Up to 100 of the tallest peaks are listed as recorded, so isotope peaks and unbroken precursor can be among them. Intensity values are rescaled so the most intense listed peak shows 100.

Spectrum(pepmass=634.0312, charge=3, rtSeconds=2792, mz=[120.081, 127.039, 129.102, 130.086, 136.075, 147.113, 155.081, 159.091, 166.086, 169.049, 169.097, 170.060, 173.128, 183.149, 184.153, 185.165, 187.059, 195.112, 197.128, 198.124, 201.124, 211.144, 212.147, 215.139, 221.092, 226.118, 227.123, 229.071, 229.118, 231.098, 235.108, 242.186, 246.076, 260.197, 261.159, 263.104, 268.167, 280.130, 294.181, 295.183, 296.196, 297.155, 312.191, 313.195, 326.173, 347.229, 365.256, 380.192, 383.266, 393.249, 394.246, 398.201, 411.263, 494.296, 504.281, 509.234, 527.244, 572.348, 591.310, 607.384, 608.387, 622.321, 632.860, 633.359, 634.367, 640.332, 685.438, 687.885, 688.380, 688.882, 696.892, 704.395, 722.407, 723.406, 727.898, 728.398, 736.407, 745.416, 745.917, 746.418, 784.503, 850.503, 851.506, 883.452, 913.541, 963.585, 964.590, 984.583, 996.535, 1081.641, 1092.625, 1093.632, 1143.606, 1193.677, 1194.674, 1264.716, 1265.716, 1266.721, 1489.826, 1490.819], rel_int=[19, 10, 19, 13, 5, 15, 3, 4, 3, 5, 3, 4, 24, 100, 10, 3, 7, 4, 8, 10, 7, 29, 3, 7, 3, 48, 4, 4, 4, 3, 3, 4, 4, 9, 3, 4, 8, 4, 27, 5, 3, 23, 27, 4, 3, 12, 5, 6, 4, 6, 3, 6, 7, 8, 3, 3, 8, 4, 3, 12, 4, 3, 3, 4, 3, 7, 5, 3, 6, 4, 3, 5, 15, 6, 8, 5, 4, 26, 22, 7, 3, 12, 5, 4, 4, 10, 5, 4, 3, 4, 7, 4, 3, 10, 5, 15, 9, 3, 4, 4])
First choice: PITVPQATELKDLFSLK (99%)
Modifications: none
Theoretical neutral mass: 1899.0717 Da
Share of listed intensity explained: 81%
Source protein: NADP-dependent mannitol dehydrogenase (AA0117_g2788, A0A177DSB2)
Protein positions: 2-18
Stretches of unproven order: P1-I2
Identified fragments: 120.081 is F immonium, 129.102 is y1-H2O, 130.086 is y1-NH3, 147.113 is y1, 173.128 is int(TV-CO), 183.149 is a2, 184.153 is a2 isotope, 197.128 is int(VP), 198.124 is int(PQ-CO), 201.124 is int(TV), 211.144 is b2, 212.147 is b2 isotope, 215.139 is int(IT), 226.118 is int(PQ), 227.123 is int(PQ) isotope, 229.118 is int(DL), 231.098 is int(TE), 235.108 is int(FS), 242.186 is y2-H2O, 260.197 is y2, 261.159 is int(LF), 294.181 is b3-H2O, 295.183 is b3-H2O isotope, 297.155 is int(PQA), 312.191 is b3, 313.195 is b3 isotope, 347.229 is y3, 383.266 is a4, 393.249 is b4-H2O, 398.201 is int(PQAT), 411.263 is b4, 494.296 is y4, 504.281 is int(KDLF), 527.244 is int(PQATE), 607.384 is y5, 608.387 is y5 isotope, 640.332 is int(PQATEL), 687.885 is y12-H2O 2+, 688.380 is y12-NH3 2+, 688.882 is y12-NH3 2+ isotope, 696.892 is y12 2+, 704.395 is y6-H2O, 722.407 is y6, 723.406 is y6 isotope, 736.407 is y13-H2O 2+, 745.416 is y13 2+, 745.917 is y13 2+ isotope, 746.418 is y13 2+ 2nd isotope, 850.503 is y7, 851.506 is y7 isotope, 963.585 is y8, 964.590 is y8 isotope, 1092.625 is y9, 1093.632 is y9 isotope, 1193.677 is y10, 1194.674 is y10 isotope, 1264.716 is y11, 1265.716 is y11 isotope, 1266.721 is y11 2nd isotope, 1489.826 is y13, 1490.819 is y13 isotope

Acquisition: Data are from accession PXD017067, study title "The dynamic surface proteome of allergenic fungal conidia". The protease here was trypsin. Note that the instrument was Q Exactive.